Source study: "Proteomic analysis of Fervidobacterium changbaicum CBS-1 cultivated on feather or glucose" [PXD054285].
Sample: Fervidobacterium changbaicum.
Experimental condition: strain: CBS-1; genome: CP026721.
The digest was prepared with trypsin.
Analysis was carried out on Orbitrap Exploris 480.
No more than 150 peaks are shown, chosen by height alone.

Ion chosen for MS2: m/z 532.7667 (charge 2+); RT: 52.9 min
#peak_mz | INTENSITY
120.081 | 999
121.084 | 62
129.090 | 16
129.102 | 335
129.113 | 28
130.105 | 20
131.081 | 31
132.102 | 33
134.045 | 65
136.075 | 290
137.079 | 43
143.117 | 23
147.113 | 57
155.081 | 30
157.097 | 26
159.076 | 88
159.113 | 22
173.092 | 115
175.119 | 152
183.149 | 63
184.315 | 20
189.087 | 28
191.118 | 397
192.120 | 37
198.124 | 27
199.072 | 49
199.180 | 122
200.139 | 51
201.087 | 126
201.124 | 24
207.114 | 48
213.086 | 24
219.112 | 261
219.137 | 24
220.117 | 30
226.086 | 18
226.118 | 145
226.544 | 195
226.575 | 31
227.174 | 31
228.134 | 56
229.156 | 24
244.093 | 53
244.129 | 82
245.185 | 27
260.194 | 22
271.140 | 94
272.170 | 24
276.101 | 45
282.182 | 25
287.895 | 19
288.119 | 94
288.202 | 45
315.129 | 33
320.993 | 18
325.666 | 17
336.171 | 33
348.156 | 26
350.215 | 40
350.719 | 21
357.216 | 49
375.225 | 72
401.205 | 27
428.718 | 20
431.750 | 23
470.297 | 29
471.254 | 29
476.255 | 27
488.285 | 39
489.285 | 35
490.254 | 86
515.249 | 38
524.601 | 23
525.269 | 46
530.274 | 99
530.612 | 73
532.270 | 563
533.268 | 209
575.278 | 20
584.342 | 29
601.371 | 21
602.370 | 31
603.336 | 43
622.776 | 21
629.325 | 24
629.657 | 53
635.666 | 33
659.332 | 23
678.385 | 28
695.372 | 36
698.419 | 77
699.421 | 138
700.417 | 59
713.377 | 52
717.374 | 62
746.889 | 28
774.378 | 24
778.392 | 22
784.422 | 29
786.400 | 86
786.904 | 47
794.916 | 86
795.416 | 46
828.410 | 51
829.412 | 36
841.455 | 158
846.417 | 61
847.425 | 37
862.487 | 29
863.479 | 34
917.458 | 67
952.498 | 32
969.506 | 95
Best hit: FAENLDKLD [0.99]
Formula: C47H73N11O17 | Calculated monoisotopic mass: 1063.5186 Da | Backbone bonds with an ion: 7 of 8 | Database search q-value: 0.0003 | Source protein: Uncharacterized protein (CBS1_07155, A0AAE5XCQ6) | Species: Fervidobacterium changbaicum | Neutral mass: 1063.519 Da | Peptide ends: one end was not made by the enzyme | Residues the ladder does not order: K7-L8
Peak assignments:
  134.05 y1 +D
  375.23 y3 +KL
  490.25 y4 +D
  603.34 y5 +L
  717.37 y6 +N
  846.42 y7 +E
  917.46 y8 +A
  219.11 b2 +FA
  348.16 b3 +E
  575.28 b5 +NL
  357.22 y3-H2O
  828.41 y7-H2O
  191.12 a2
  315.13 internal AEN
  470.30 internal LDKL
  471.25 internal NLDK
  120.08 imm. F
  121.08 imm. F isotope
  192.12 a2 isotope
  220.12 b2 isotope
  829.41 y7-H2O isotope
  847.43 y7 isotope